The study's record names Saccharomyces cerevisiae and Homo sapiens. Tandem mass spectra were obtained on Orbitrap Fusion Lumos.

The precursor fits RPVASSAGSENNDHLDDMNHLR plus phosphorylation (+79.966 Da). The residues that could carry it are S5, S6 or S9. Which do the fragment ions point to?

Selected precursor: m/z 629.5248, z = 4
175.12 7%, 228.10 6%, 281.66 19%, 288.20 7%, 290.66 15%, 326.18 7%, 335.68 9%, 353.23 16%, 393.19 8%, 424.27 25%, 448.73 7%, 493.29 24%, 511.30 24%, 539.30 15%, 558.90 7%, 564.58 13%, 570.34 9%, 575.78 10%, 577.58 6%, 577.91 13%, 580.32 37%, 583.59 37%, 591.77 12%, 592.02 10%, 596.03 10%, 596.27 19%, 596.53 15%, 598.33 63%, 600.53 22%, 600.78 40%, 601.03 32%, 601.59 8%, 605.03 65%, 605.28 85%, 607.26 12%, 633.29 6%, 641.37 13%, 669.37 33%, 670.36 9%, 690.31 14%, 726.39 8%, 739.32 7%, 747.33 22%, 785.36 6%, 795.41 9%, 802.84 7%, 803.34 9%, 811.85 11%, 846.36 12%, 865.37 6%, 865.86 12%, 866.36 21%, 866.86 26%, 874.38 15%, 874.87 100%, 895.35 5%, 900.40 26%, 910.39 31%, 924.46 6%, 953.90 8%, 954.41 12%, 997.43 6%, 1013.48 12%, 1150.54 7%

Looking at b6 at 598.33, b7 at 669.37 and b8 at 726.39, the match is with S9, not with S6. The fragment evidence, b5 at 511.30, b6 at 598.33 and b7 at 669.37, agrees with S9 but not with S5. So it is S9: RPVASSAGS[+79.9663]ENNDHLDDMNHLR.

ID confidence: secure
Marked peaks: 175.12 -> y1; 288.20 -> y2; 290.66 -> b6-H2O 2+; 326.18 -> b7-H2O 2+; 335.68 -> y5 2+; 353.23 -> b3; 393.19 -> y6 2+; 424.27 -> b4; 493.29 -> b5-H2O; 511.30 -> b5; 539.30 -> y4; 570.34 -> a6; 575.78 -> y9 2+; 577.58 -> b16 3+; 580.32 -> b6-H2O; 598.33 -> b6; 605.03 -> parent-H3PO4 4+; 605.28 -> parent-H3PO4 4+ M+1; 633.29 -> y10 2+; 641.37 -> a7; 669.37 -> b7; 670.36 -> b7 M+1; 690.31 -> y11 2+; 726.39 -> b8; 747.33 -> y12 2+; 785.36 -> y6; 795.41 -> b9-H3PO4; 802.84 -> y13-H2O 2+; 803.34 -> y13-NH3 2+; 811.85 -> y13 2+; 846.36 -> y14-H3PO4 2+; 865.86 -> b16 2+; 866.36 -> b16 2+ M+1; 866.86 -> b16 2+ M+2; 874.38 -> b17-H3PO4 2+; 874.87 -> y15-H3PO4 2+; 895.35 -> y14 2+; 900.40 -> y7; 910.39 -> y16-H3PO4 2+; 924.46 -> b10-H3PO4; 953.90 -> y17-H3PO4 2+; 954.41 -> y17-H3PO4 2+ M+1; 997.43 -> y18-H3PO4 2+; 1013.48 -> y8; 1150.54 -> y9